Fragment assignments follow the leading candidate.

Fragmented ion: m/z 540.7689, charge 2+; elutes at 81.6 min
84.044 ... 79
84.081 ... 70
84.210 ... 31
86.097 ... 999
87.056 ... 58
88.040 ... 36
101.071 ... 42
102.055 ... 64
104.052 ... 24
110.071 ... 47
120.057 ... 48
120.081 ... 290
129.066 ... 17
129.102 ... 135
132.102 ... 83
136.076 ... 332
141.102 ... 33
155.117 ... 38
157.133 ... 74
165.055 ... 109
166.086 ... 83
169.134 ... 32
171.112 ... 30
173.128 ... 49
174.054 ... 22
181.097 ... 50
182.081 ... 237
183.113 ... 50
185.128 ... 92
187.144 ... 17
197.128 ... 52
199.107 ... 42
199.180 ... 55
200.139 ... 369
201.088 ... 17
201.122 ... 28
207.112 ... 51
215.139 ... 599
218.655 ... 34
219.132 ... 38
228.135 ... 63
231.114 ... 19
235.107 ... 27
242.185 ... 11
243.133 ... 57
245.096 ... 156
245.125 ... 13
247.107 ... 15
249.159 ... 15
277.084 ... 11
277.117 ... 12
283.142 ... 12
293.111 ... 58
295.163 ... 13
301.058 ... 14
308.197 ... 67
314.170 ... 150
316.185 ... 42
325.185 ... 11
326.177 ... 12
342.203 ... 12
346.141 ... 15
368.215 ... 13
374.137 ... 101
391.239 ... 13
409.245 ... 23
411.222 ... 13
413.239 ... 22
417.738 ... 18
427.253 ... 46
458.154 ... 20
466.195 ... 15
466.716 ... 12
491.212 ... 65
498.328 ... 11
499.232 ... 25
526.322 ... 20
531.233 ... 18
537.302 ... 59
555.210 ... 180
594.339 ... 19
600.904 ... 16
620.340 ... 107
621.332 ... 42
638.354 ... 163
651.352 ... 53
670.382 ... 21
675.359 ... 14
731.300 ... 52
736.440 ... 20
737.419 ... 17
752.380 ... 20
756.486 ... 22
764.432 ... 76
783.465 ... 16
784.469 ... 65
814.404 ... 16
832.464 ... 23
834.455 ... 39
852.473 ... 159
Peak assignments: imm(E-H2O) (84.04) | imm(L/I) (86.10) | imm(E) (102.06) | imm(M) (104.05) | imm(Y) (136.08) | a2 (157.13) | y1 (182.08) | b2 (185.13) | y2-H2O (293.11) | b3 (314.17) | internal-ELV (342.20) | internal-PM[Oxidation]E (374.14) | b4-H2O (409.25) | internal-AELV (413.24) | b4 (427.25) | y3 (458.15) | y4-CH4SO (491.21) | a5 (498.33) | b5 (526.32) | y4 (555.21)
Top hit: LAELVPM[Oxidation]EY
Certainty: 0.99
Chemical formula: C49H77N9O16S | Theoretical neutral mass: 1079.5209 Da | Backbone bonds with an ion: 6 of 8 | Protein match: BCL2/adenovirus E1B 19 kDa protein-interacting protein 2 (BNIP2, Q12982) | Measured neutral mass: 1079.523 Da | Order not shown by the fragments: L1-A2, M7-E8

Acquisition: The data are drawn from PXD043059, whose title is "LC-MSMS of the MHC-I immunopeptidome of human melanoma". Source organism: Homo sapiens. Recorded for this sample: extract: MHC class I immunoprecipitated peptides. Undigested sample; no protease applied. What were the spectra measured on? orbitrap.